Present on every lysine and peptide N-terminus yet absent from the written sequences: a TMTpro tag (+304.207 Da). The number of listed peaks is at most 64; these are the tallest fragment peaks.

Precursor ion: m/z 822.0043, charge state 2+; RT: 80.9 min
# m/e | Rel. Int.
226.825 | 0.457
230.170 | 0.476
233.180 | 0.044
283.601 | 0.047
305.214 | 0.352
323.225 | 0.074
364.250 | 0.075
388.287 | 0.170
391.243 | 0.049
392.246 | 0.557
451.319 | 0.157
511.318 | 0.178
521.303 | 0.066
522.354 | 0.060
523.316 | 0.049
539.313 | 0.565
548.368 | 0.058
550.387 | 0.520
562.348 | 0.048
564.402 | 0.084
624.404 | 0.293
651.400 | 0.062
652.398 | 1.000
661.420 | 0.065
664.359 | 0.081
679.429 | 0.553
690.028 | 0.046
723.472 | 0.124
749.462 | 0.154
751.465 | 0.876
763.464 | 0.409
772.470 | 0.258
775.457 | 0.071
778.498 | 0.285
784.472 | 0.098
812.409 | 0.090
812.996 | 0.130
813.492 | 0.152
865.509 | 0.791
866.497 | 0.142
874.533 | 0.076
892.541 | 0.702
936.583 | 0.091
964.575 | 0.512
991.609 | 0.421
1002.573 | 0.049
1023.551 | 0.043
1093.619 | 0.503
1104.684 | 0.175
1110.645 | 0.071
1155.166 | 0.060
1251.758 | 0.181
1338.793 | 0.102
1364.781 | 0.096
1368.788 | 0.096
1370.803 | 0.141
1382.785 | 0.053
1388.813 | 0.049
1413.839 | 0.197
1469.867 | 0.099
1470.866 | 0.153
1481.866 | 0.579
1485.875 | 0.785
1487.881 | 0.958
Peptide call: SFLVNVEKV (0.99)
PTMs: only the fixed ones; Formula: C64[13C]14H129N13[15N]4O20; Explained intensity: 61%; Cleavages seen: 8 of 8; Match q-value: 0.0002; Measured neutral mass: 1641.994 Da
Marked peaks: cleaved tag = 305.214; a1 = 364.250; b1 = 392.246; a2 = 511.318; b2-H2O = 521.303; b2 = 539.313; y2 = 550.387; int EK = 562.348; a3 = 624.404; b3 = 652.398; y3-H2O = 661.420; y3 = 679.429; a4 = 723.472; b4 = 751.465; b8^2 = 763.464; int NVEK = 775.457; y4 = 778.498; prec-H2O^2 = 812.996; prec-NH3^2 = 813.492; b5 = 865.509; y5-H2O = 874.533; y5 = 892.541; a6 = 936.583; b6 = 964.575; y6 = 991.609; b7 = 1093.619; y7 = 1104.684; y8 = 1251.758

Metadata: Protease for the digest: trypsin. Data acquired on Orbitrap Fusion Lumos.